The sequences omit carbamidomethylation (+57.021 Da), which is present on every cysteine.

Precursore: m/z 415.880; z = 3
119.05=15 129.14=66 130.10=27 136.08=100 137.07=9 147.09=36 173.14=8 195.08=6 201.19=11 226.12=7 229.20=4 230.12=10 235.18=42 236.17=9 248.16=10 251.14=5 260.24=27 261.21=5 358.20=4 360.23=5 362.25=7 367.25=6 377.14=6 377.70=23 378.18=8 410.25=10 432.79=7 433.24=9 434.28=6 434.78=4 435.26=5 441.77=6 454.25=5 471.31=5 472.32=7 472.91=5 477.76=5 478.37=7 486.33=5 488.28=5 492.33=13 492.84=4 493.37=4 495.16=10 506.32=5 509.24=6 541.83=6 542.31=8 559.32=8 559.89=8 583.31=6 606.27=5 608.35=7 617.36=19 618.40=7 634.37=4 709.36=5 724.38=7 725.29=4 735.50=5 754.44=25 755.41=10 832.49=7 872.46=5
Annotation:
y1	147.09
y2	260.24
y5	617.36
y6	754.44
y6 2+	377.70
y7 2+	441.77
y1-H2O	129.14
y3-NH3	358.20
y4-NH3	486.33
a2	235.18
b4 or y8 2+	492.33
parent-H2O 3+	410.25
imm Y	136.08
y5 isotope	618.40
y6 isotope	755.41
ID: YVTQHNQDLK 0.99
Modifications: none
Chemical formula: C54H84N16O18
Calculated mass: 1244.6149 Da
Taxon: Nitrosopumilus maritimus
Neutral mass: 1244.618 Da
Residues whose order the peaks leave open: Y1-T3, N6-D8

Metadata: Origin (species): Nitrosopumilus maritimus SCM1. Sample conditions: strain: SCM1; material: whole cells; medium: trace metal clean medium with 1 mM ammonia. The protease here was trypsin. Measurements were performed with Orbitrap Fusion as the instrument. The fragment scans are low resolution (about ±0.5 m/z).